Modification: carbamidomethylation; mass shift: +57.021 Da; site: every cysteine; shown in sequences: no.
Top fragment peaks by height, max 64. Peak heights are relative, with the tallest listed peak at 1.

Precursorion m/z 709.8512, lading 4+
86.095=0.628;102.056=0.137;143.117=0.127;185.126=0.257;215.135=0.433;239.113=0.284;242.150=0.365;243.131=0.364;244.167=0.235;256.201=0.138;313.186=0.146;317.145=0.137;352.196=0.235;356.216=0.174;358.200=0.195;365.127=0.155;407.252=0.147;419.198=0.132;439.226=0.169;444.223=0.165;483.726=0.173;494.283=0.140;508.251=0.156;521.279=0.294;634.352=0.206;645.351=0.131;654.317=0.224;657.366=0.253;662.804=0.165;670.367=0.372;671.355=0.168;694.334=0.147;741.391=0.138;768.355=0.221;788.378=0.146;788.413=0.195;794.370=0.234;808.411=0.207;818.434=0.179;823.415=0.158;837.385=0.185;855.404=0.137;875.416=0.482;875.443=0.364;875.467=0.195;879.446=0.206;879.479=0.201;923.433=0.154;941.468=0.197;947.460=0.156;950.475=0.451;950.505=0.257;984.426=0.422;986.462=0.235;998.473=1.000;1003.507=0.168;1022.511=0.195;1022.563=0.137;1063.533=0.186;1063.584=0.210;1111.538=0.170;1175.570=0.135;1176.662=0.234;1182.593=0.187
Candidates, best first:
  THISSQNSELSSAALQALGFCLYNPK, probability 99%
PTMs: only the fixed ones
Explained intensity: 41%
Bond coverage: 13 of 25
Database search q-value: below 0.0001
Organism: Homo sapiens
Observed mass: 2835.376 Da
Peak identities:
* 244.167 = y2 +PK
* 521.279 = y4 +YN
* 634.352 = y5 +L
* 941.468 = y7 +FC
* 998.473 = y8 +G
* 1182.593 = y10 +AL
* 239.113 = b2 +TH
* 352.196 = b3 +I
* 439.226 = b4 +S
* 654.317 = b6 +SQ
* 768.355 = b7 +N
* 855.404 = b8 +S
* 984.426 = b9 +E
* 508.251 = b5-H2O
* 837.385 = b8-H2O
* 419.198 = b8-H2O^2
* 662.804 = b13-H2O^2
* 242.150 = internal ALG
* 313.186 = internal ALQ
* 317.145 = internal SSAA
* 365.127 = internal GFC
* 86.095 = immonium L/I
* 102.056 = immonium E

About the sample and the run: Species sampled: Homo sapiens. Sample conditions: material: induced pluripotent stem cells; strain: 32R1-P32. The protease here was trypsin. The peptides were measured on TripleTOF 5600.